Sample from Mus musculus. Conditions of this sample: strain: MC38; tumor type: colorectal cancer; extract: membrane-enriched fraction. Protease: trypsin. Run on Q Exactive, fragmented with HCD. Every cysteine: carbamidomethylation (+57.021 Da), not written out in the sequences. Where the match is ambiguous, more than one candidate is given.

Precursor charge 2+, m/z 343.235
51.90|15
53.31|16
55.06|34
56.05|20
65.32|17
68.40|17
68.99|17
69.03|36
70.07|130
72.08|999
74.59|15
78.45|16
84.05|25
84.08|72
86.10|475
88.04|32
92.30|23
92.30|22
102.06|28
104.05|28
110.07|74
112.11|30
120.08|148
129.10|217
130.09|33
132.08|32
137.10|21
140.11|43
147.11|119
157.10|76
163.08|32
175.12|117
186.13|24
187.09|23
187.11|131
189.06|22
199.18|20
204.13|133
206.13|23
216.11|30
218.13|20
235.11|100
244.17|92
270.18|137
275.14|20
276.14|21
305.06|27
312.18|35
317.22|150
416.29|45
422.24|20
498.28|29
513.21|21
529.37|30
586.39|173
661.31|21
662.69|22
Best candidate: VGLVIGK
Match probability: 99%
Alternative assignments: nothing close
Intensity explained: 65%
Order not fixed by the main ion series: none
Fragment assignments:
imm(V): 72.08
imm(K-NH3): 84.08
imm(L/I): 86.10
a2: 129.10
y1-NH3: 130.09
y1: 147.11
b2: 157.10
y2-H2O: 186.13
y2-NH3: 187.11
y2: 204.13
b3: 270.18
y3: 317.22
y4: 416.29
y5: 529.37
y6: 586.39